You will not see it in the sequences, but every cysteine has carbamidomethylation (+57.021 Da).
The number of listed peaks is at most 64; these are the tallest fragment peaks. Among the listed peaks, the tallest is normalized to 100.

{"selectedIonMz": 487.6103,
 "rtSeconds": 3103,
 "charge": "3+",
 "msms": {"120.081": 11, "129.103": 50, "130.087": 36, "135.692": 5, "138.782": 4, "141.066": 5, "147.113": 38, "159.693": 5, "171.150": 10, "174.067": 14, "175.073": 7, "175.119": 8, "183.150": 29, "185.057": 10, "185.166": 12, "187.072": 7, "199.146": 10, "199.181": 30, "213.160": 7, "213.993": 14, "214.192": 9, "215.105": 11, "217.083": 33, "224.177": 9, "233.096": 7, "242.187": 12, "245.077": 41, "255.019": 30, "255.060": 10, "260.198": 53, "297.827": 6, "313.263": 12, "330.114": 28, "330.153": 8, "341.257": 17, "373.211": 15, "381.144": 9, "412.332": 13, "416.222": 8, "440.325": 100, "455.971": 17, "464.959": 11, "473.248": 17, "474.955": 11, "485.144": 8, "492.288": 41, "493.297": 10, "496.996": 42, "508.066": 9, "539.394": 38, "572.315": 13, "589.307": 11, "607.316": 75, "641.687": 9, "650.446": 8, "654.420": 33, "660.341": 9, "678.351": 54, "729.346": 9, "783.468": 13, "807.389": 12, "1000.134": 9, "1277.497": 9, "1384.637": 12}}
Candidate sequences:
1. KIVVVDEADTMLK (highly likely)
Elemental formula: C64H113N15O21S
Monoisotopic mass: 1459.7956 Da
Backbone bonds with an ion: 10 of 12
Protein: Probable ATP-dependent RNA helicase DDX59 (DDX59, Q5T1V6)
Residues: 348-360
Species: Homo sapiens
Precursor neutral mass: 1459.809 Da
Fragment matches: 440.325 (b(4)); 607.316 (y(5)); 678.351 (y(6)); 260.198 (y(2)); 129.103 (y(1)-H2O); 492.288 (y(4)); 245.077 (int. DE); 147.113 (y(1)); 539.394 (b(5)); 130.087 (y(1)-NH3); 217.083 (int. DT); 654.420 (b(6)); 341.257 (b(3)); 783.468 (b(7)); 412.332 (a(4)); 185.166 (int. IV-CO); 807.389 (y(7)); 313.263 (a(3)); 242.187 (b(2)); 215.105 (int. VD); 589.307 (y(5)-H2O); 171.150 (int. VV-CO); 199.146 (int. VV); 214.192 (a(2)); 660.341 (y(6)-H2O); 224.177 (b(2)-H2O); 213.160 (int. IV); 233.096 (int. TM); 187.072 (int. AD)

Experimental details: The specimen is from Homo sapiens. How were the ions fragmented? By HCD.